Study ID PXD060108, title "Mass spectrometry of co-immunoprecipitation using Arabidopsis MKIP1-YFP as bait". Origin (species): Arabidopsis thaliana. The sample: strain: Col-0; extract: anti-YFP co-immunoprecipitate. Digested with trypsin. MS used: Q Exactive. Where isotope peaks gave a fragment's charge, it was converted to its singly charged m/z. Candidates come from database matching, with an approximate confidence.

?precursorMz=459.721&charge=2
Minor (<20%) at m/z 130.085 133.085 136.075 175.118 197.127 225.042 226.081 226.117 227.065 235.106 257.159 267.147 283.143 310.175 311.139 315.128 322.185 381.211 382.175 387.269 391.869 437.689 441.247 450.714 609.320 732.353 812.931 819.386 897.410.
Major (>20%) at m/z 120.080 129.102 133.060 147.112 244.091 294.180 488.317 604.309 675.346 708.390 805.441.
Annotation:
- 675.35: y5
- 294.18: y2
- 244.09: b2
- 120.08: F immonium
- 147.11: y1
- 604.31: y4
- 129.10: y1-H2O
- 136.08: Y immonium
- 130.09: y1-NH3
- 227.07: b2-NH3
- 441.25: y3
- 226.08: b2-H2O
- 382.18: int(AYF)
- 450.71: parent-H2O²⁺
- 235.11: int(AY)
- 283.14: int(YF-CO)
- 315.13: b3
- 311.14: int(YF)
Candidate: DQAYFFK (very high, 99%)
Elemental formula: C45H59N9O12; Precursor neutral mass: 917.427 Da